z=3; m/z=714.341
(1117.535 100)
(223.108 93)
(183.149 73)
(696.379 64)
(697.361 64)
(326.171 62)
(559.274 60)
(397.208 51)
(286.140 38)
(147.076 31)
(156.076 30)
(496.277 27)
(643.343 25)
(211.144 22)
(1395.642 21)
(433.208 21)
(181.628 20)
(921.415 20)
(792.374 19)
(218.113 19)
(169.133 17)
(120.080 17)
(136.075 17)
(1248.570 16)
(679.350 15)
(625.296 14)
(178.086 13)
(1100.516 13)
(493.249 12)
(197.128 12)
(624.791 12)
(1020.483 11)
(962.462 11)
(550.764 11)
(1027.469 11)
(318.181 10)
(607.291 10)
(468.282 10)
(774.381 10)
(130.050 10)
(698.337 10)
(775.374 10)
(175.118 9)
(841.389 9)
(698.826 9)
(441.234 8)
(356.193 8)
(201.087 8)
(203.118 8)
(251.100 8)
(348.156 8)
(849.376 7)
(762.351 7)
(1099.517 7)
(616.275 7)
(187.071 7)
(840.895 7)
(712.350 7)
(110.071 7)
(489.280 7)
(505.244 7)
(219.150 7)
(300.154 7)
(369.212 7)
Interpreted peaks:
110.071	immonium H
120.080	immonium F
136.075	immonium Y
156.076	y1
169.133	int. PV-28
183.149	int. PI-28
187.071	int. DA
197.128	int. PV
211.144	int. PI
223.108	a2
251.100	b2
286.140	int. DAV
300.154	int. IDA
318.181	int. AVF
326.171	int. PID
348.156	b3
356.193	y3
397.208	int. PIDA
433.208	int. DAVF
493.249	y4
496.277	int. PIDAV
550.764	y10-17^2
559.274	y10^2
607.291	y5
616.275	y11-17^2
624.791	y11^2
625.296	int. PVENAN
643.343	int. PIDAVF
698.337	y12^2
774.381	y14-18^2
792.374	y7
840.895	y15^2
921.415	y8
1020.483	y9
1099.517	y10-18
1100.516	y10-17
1117.535	y10
1248.570	y11
1395.642	y12
Candidate: SYPIDAVFMPVENANHSIH
Match confidence: 0.99
Elemental formula: C96H141N25O29S
Calculated mass: 2140.0048 Da
Matched intensity: 71%
Bond coverage: 13 of 18
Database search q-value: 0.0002
From protein: DNA-directed RNA polymerase subunit alpha (rpoA, P56762)
Residues: 169-187
Organism: Arabidopsis thaliana
Termini: one end was not made by the enzyme
Order not shown by the fragments: S1-Y2, D5-V7, N13-A14, S17-I18

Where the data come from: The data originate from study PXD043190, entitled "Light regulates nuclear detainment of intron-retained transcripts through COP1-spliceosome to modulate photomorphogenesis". Derived from Arabidopsis thaliana. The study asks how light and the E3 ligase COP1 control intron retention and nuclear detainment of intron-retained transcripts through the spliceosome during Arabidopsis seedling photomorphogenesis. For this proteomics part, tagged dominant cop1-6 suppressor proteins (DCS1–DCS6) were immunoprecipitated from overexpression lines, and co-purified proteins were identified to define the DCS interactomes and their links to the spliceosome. Protease for the digest: trypsin. These are HCD spectra acquired on Orbitrap Fusion.